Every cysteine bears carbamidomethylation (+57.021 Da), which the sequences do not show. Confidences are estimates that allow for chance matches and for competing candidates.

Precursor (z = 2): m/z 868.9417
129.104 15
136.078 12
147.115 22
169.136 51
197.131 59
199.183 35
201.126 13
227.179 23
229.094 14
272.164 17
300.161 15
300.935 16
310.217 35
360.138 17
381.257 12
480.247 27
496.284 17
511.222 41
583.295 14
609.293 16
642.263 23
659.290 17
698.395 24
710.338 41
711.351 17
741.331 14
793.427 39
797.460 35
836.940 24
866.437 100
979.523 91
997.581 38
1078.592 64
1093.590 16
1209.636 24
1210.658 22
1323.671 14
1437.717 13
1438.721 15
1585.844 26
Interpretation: AN(deam)LNNMVIGVTEGFEK, 95%
PTMs: deamidation on N2 | Theoretical neutral mass: 1735.8451 Da | Matched intensity: 54% | Backbone bonds with an ion: 10 of 15 | Order not fixed by the main ion series: A1-L3, G9-V10, G13-E15
Fragment assignments: y1-H2O = 129.104, y1 = 147.115, internal VT = 201.126, internal NN = 229.094, a3 = 272.164, b3 = 300.161, internal NNM = 360.138, y4 = 480.247, b5-NH3 = 511.222, y5 = 609.293, b6-NH3 = 642.263, b6 = 659.290, y6 = 710.338, b7-NH3 = 741.331, y8 = 866.437, y9 = 979.523, y10 = 1078.592, y11 = 1209.636, y12 = 1323.671, y13 = 1437.717, y13 13C = 1438.721

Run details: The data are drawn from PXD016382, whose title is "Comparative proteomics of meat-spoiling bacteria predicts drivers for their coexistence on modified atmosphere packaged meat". Recorded for this sample: material: bacterial cells; medium: meat simulation medium; time: exponential growth phase. Protein digestion was performed with trypsin. The instrument in this experiment was Q Exactive HF-X; ions were fragmented by HCD.